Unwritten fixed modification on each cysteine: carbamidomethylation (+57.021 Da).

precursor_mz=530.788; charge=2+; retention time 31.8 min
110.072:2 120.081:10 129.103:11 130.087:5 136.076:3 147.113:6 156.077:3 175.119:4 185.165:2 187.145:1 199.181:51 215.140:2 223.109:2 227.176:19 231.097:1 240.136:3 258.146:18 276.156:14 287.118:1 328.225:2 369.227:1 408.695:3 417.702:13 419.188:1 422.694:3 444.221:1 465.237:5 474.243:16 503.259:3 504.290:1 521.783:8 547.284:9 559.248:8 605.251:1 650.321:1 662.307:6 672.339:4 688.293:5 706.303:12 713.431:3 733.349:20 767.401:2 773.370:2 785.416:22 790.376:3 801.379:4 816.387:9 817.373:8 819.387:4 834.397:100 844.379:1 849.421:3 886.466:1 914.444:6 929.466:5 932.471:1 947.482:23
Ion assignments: 147.113 y1 +K, 276.156 y2 +E, 547.284 y4 +RD, 662.307 y5 +D, 733.349 y6 +A, 834.397 y7 +T, 417.702 y7 2+, 947.482 y8 +L, 474.243 y8 2+, 227.176 b2 +IL, 328.225 b3 +T, 785.416 b7, 129.103 y1-H2O, 130.087 y1-NH3, 258.146 y2-H2O, 816.387 y7-H2O, 817.373 y7-NH3, 408.695 y7-H2O 2+, 929.466 y8-H2O, 465.237 y8-H2O 2+, 767.401 b7-H2O, 199.181 a2, 521.783 prec-H2O 2+, 187.145 internal LT-CO, 215.140 internal LT, 444.221 internal TADR
Possible sequences:
1) ILTADRDEK - 99%
Modifications: none | Share of listed intensity explained: 79% | Taxon: Homo sapiens | Residues the ladder does not order: R6-D7

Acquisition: Sample organism: Homo sapiens. Ions fragmented via HCD.